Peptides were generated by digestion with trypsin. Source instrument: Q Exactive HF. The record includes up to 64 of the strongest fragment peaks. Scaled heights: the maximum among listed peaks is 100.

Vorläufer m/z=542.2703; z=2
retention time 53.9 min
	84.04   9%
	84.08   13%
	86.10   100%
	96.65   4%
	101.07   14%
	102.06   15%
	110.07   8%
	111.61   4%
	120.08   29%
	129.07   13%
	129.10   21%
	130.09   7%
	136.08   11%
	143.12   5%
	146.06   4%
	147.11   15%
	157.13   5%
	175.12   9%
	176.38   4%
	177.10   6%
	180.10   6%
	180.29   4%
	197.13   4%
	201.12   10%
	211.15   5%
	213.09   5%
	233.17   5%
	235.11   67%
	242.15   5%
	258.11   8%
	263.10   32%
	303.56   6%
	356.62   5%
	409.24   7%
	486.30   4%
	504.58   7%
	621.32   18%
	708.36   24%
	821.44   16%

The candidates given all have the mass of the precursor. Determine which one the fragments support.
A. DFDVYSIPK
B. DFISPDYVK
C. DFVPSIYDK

Answer: B
Matched b and y ions by option: 3 for A, 6 for B and 3 for C.

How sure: near certain
Peak assignments:
  84.08 imm. K-NH3
  86.10 imm. L/I
  120.08 imm. F
  129.10 y1-H2O
  130.09 y1-NH3
  136.08 imm. Y
  147.11 y1
  201.12 IS internal
  213.09 PD internal
  235.11 a2
  263.10 b2
  409.24 y3
  621.32 y5
  708.36 y6
  821.44 y7